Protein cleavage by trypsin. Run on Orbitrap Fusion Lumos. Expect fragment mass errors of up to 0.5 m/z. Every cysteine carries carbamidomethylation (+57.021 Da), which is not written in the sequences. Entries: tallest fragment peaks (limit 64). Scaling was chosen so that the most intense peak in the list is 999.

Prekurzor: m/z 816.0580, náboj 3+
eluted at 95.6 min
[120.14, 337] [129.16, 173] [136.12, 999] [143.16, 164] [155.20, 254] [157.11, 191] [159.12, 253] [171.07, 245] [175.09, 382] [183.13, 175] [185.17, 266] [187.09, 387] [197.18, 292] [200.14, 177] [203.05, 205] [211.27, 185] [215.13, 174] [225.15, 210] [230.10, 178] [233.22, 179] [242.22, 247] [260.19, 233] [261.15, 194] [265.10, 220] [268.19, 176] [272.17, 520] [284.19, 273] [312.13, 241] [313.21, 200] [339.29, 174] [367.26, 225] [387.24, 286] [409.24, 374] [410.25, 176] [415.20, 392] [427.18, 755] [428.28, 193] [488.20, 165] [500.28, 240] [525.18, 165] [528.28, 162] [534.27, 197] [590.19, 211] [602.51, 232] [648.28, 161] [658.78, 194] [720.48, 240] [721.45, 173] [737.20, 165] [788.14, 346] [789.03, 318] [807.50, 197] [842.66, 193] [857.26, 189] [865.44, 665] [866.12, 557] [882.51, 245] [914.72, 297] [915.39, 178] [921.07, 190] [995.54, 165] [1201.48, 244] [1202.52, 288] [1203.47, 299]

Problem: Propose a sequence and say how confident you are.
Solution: [-17.0265]-QLSDYQPGPYIGTWHWYVPR (confidence 0.99)

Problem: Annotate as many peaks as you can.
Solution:
ion	m/z
imm(Y)	136.12
b4	427.18
y2	272.17
y1	175.09
b4-H2O	409.24
y12++	788.14
a2	197.18
a3	284.19
imm(W)	159.12
y9	1201.48
b3	312.13
y5	720.48
b5	590.19
b2	225.15
y4	534.27
b4 isotope	428.28
y1-H2O	157.11
y6	857.26

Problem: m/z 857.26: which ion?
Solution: The peak at m/z 857.26 comes from y6, that is, the last 6 residues (HWYVPR), charge 1+.

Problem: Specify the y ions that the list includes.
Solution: y1, y2, y4, y5, y6, y9 and y12.

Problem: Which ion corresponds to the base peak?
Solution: It is imm(Y) at m/z 136.12: the immonium ion of tyrosine.

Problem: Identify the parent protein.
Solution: Uncharacterized protein (SPN3US_0127, G5DEM0), residues 60 to 79.